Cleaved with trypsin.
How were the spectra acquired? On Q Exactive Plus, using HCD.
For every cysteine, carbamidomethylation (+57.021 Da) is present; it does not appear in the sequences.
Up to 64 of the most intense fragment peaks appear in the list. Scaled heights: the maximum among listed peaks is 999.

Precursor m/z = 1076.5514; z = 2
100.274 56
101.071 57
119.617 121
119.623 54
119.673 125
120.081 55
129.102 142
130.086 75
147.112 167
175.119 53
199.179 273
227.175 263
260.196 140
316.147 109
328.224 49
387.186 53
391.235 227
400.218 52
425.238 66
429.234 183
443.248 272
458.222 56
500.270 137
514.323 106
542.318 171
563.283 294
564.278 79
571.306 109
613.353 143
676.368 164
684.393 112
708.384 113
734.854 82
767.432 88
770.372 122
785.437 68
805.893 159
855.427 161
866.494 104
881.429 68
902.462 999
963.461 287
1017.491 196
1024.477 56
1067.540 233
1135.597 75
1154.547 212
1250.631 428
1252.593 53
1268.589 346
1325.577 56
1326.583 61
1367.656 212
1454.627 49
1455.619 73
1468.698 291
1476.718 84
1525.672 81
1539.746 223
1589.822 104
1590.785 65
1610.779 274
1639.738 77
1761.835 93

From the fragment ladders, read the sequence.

The uncharged mass of the precursor at m/z 1076.5514 (2+) is 2151.088 Da.

The y ions, taken from the C-terminus, build up from water plus a proton (19.018):
y1 147.112: +128.094 = K
y2 260.196: +113.084 = L/I
y3 391.235: +131.039 = M
y5 563.283: +172.048 = a gap, perhaps D + G
y6 676.368: +113.085 = L/I
y8 902.462: +226.094 = a gap, perhaps E + P
y9 1017.491: +115.029 = D
y10 1154.547: +137.056 = H
y11 1268.589: +114.042 = N
y12 1367.656: +99.067 = V
y13 1468.698: +101.042 = T
y14 1539.746: +71.048 = A
y15 1610.779: +71.033 = A
MH+ exceeds the last y ion by 541.32, corresponding to a stretch of undetermined residues

b series | from N-terminus | start H+ (1.007):
b2 227.175: +226.168 = maybe L/I + L/I
b3 328.224: +101.049 = T
b4 443.248: +115.024 = D
b5 542.318: +99.070 = V
b6 613.353: +71.035 = A
b7 684.393: +71.040 = A
b8 785.437: +101.044 = T
b(n) 1135.597: +350.160 = a stretch of undetermined residues
b(n) 1250.631: +115.034 = D
b(n) 1476.718: +226.087 = a gap, perhaps E + P
b(n) 1589.822: +113.104 = L/I

Putting the steps together: [226.168 Da]TDVAATVNHD[226.087 Da]L[172.048 Da]MLK. This is not a full sequence. L = Leu or Ile.

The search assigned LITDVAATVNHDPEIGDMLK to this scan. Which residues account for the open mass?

226.168: LI, 226.168 by calculation
226.087: PE, 226.095 by calculation
172.048: GD, 172.048 by calculation
Whole peptide: calculated 2151.088 Da, measured 2151.088.

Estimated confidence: firm, 99%
Annotation: 147.112 y1; 260.196 y2; 391.235 y3; 563.283 y5; 676.368 y6; 902.462 y8; 1017.491 y9; 1154.547 y10; 1268.589 y11; 1367.656 y12; 1468.698 y13; 734.854 y13++; 1539.746 y14; 770.372 y14++; 1610.779 y15; 805.893 y15++; 855.427 y16++; 963.461 y18++; 227.175 b2; 328.224 b3; 443.248 b4; 542.318 b5; 613.353 b6; 684.393 b7; 785.437 b8; 1135.597 b11; 1250.631 b12; 1476.718 b14; 1589.822 b15; 881.429 b17++; 129.102 y1-H2O; 130.086 y1-NH3; 425.238 b4-H2O; 767.432 b8-H2O; 866.494 b9-H2O; 199.179 a2; 514.323 a5; 1067.540 prec-H2O++; 316.147 int TDV; 387.186 int TDVA; 429.234 int ITDV